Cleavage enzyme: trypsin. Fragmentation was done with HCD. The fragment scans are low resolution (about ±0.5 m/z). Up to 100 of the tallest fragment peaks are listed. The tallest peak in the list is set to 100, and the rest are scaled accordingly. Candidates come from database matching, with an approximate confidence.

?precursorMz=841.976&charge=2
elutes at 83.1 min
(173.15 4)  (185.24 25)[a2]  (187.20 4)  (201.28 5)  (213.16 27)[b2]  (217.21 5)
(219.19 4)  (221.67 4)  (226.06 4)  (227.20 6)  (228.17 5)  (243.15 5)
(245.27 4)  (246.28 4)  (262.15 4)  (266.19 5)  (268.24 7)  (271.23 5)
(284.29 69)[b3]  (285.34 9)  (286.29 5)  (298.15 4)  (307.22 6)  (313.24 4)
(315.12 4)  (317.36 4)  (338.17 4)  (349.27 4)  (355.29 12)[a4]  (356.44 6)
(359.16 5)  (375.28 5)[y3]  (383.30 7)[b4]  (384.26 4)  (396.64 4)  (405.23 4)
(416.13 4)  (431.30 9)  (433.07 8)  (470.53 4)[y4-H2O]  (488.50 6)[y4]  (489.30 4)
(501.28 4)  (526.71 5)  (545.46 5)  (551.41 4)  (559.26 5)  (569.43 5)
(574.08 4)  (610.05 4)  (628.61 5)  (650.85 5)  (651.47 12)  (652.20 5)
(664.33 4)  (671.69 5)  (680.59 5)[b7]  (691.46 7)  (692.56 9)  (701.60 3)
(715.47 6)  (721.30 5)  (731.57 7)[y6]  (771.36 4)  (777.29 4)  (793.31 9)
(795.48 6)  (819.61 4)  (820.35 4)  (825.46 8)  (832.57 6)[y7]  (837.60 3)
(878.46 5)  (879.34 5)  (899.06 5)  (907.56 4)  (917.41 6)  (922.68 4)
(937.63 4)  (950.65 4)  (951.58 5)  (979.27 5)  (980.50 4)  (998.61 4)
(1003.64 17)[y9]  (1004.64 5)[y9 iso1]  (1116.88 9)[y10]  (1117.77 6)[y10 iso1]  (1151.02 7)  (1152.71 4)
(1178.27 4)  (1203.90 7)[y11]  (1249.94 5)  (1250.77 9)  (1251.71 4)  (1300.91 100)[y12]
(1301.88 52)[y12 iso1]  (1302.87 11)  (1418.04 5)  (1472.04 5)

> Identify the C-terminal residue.
Arginine, i.e. R.

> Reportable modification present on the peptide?
Negative.

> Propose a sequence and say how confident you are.
1. IVAVPSLGNTQDISLR | 99%

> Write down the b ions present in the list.
b2, b3, b4 and b7.